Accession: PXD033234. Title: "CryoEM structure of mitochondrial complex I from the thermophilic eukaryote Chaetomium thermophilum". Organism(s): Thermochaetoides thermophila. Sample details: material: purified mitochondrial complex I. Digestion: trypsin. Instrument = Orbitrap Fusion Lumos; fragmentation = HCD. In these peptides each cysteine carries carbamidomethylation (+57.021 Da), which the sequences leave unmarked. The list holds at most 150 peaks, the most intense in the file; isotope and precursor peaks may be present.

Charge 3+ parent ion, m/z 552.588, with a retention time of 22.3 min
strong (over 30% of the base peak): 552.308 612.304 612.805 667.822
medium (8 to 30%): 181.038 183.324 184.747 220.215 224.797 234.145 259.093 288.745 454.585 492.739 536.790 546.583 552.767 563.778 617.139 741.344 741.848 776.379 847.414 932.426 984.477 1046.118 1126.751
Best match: SSEEPAAHAAQEDVSK (fairly high, 90%)
Formula: C67H106N20O29
Calculated monoisotopic mass: 1654.7435 Da
Explained intensity: 68%
Backbone bonds with an ion: 7 of 15
Neutral mass: 1654.742 Da
Matched peaks:
y2	234.145
int. EE	259.093
y9^2	492.739
precursor-H2O^3	546.583
y11^2	563.778
y12^2	612.304
y12^2 isotope	612.805
y13-H2O^2	667.822
y14^2	741.344
y14^2 isotope	741.848
y7	776.379
y8	847.414
y9	984.477